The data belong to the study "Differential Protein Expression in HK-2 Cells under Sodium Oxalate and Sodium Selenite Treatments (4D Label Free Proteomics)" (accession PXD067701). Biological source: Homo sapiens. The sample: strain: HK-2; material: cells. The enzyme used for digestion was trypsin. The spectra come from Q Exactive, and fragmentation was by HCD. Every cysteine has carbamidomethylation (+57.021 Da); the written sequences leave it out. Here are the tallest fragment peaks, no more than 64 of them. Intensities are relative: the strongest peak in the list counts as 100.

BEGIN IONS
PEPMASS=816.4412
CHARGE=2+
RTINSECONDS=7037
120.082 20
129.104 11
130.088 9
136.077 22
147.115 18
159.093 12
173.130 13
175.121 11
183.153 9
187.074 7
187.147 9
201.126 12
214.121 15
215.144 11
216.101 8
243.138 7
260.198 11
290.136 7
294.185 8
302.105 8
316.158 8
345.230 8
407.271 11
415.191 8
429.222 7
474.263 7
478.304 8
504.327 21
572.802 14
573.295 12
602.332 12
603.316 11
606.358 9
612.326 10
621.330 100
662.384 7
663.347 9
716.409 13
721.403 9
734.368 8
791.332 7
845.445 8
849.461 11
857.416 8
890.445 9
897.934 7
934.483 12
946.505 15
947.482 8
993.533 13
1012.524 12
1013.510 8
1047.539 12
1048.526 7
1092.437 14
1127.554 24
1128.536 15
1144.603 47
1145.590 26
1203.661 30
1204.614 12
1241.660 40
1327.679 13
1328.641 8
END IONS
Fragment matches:
  147.12 y1
  294.19 y2
  407.27 y3
  504.33 y4
  993.53 y8
  1203.66 y10
  602.33 y10^2+
  214.12 b2
  429.22 b4
  1128.54 b10
  129.10 y1-H2O
  130.09 y1-NH3
  120.08 imm(F)
Best match: VNTNPLCDLTPIFK
Reliability: 0.85
Other candidates: other, 0.15
Modified residues: only the fixed ones
Formula: C73H118N18O22S
Theoretical neutral mass: 1630.8389 Da
Precursor error: +17.7 ppm
Share of listed intensity explained: 21%
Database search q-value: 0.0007
Organism: Homo sapiens
Observed mass: 1630.868 Da
Cleavage: one end was not made by the enzyme
Residues whose order the peaks leave open: V1-N2, T3-N4, P5-L6, C7-T10